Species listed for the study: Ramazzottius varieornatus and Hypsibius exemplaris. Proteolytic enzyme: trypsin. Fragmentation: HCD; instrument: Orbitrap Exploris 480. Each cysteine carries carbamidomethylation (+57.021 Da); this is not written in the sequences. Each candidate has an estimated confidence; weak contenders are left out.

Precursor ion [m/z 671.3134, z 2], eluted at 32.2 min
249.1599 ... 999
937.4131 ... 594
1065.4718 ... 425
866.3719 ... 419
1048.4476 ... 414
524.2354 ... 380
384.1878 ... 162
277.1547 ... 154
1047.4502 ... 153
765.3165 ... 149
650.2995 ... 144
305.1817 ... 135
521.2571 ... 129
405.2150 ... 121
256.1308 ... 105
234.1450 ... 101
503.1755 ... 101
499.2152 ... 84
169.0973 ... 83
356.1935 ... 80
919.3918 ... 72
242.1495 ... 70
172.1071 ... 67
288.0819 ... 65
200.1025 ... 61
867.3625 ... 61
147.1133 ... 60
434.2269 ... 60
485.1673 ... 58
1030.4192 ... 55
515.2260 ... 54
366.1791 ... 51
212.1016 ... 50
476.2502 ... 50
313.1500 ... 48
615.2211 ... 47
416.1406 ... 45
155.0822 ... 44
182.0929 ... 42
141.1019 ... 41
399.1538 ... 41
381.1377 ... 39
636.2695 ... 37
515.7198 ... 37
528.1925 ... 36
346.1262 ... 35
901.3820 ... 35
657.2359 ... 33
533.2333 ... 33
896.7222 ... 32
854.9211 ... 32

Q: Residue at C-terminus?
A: K = lysine.

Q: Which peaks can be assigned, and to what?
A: 147.1133 [y1], 172.1071 [int. QA-CO], 200.1025 [int. QA], 234.1450 [y2], 242.1495 [int. IQ], 249.1599 [a2], 277.1547 [b2], 305.1817 [y3], 346.1262 [int. TDE], 405.2150 [b3], 434.2269 [y4], 476.2502 [b4], 521.2571 [y5], 524.2354 [y10-H2O(2+)], 533.2333 [y10(2+)], 650.2995 [y6], 866.3719 [y8], 919.3918 [y9-H2O], 937.4131 [y9], 1047.4502 [y10-H2O], 1048.4476 [y10-NH3], 1065.4718 [y10]

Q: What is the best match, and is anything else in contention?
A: YIQATDESEASK (confident)

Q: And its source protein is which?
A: ADF-H domain-containing protein (RvY_00186-1, A0A1D1UBV0, Ramazzottius varieornatus), residues 124 to 135; the same sequence is also encoded elsewhere (other genes: 1).

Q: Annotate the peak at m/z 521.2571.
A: The ion observed at m/z 521.2571 is y5. It represents the last 5 residues (SEASK), charge 1+.

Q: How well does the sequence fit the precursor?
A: The mass error is +2.0 ppm, as the calculated m/z is 671.3121.

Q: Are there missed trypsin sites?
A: It has none.